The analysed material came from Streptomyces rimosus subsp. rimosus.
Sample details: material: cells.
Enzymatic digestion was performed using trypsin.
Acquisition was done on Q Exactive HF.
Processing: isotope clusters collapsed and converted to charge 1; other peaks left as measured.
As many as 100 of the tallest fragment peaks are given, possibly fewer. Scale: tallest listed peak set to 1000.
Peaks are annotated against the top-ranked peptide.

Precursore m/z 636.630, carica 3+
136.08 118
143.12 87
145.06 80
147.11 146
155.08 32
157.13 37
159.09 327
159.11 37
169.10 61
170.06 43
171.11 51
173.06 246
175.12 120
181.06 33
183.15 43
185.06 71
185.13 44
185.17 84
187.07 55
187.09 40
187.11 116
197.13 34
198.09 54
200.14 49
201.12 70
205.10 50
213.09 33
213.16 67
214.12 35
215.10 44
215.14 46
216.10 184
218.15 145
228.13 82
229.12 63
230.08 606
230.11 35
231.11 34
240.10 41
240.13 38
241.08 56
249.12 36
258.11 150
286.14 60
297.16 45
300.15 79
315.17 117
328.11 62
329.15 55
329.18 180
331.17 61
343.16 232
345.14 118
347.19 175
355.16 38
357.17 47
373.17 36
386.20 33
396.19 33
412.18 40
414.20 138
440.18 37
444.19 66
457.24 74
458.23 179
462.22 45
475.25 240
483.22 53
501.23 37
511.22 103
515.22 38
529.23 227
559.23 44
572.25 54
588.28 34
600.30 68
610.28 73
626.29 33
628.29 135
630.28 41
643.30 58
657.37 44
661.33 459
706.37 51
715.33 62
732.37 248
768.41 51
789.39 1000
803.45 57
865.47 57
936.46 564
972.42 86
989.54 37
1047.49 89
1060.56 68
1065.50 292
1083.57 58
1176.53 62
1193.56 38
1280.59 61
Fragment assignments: 147.11: y1; 218.15: y2; 347.19: y3; 475.25: y4; 661.33: y5; 331.17: y5^2; 732.37: y6; 789.39: y7; 936.46: y8; 1065.50: y9; 1193.56: y10; 1280.59: y11; 173.06: b2; 230.08: b3; 343.16: b4; 414.20: b5; 529.23: b6; 628.29: b7; 715.33: b8; 972.42: b10; 1176.53: b12; 200.14: y2-18; 201.12: y2-17; 329.18: y3-18; 457.24: y4-18; 458.23: y4-17; 1047.49: y9-18; 588.28: y10-18^2; 396.19: b5-18; 511.22: b6-18; 610.28: b7-18; 145.06: a2; 315.17: a4; 386.20: a5; 501.23: a6; 600.30: a7; 143.12: internal GL-28; 157.13: internal LA-28; 159.11: internal VS-28; 169.10: internal VS-18; 171.11: internal GL; 185.13: internal LA; 187.07: internal AD; 187.11: internal VS; 198.09: internal SQ-18; 205.10: internal FG; 215.10: internal DV; 216.10: internal SQ; 228.13: internal GGL; 230.11: internal QE-28; 240.10: internal QE-18; 258.11: internal QE; 286.14: internal ADV; 300.15: internal LAD; 329.15: internal QEA; 345.14: internal SQE; 357.17: internal GLAD; 373.17: internal ADVS; 462.22: internal FGAW; 515.22: internal AWQE; 159.09: imm W
Possible peptides:
1. DGGLADVSQEFGAWQEAK	near certain, 99%
PTMs: none
Chemical formula: C83H122N22O30
Theoretical neutral mass: 1906.8697 Da
Share of listed intensity explained: 81%
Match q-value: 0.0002
From protein: ABC transporter-binding protein (SRIMR7_25510, A0ABY3Z5F7)
Location: 116-133
Residues the ladder does not order: D1-G2